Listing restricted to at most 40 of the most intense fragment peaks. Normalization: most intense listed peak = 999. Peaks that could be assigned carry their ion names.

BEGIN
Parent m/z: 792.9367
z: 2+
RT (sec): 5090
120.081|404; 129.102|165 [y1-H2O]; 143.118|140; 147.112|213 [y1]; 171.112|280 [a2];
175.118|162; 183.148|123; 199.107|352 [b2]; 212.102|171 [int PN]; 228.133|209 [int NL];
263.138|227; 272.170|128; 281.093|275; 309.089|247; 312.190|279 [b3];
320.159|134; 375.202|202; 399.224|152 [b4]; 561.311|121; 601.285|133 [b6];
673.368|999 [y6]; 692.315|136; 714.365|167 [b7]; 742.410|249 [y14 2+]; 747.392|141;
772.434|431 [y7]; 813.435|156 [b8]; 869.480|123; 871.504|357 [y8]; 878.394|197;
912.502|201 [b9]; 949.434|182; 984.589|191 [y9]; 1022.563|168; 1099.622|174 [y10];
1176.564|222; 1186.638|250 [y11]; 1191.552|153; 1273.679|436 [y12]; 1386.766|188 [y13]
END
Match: TPLSSDLVVPNLAMK [99%]
Formula: C70H121N17O22S; Precursor mass error: -0.3 ppm; Backbone bonds with an ion: 10 of 14

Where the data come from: Sampled organism(s): Marchantia polymorpha. Sample details: run type: fraction series; material: thallus with rhizoids; pooled conditions: Tak-1, Tak-2, Mpfer-1, Mpmri-1; extract: strong cation exchange fractionation; fraction: SCX fraction 5. Protease: trypsin. These are HCD spectra acquired on Q Exactive Plus.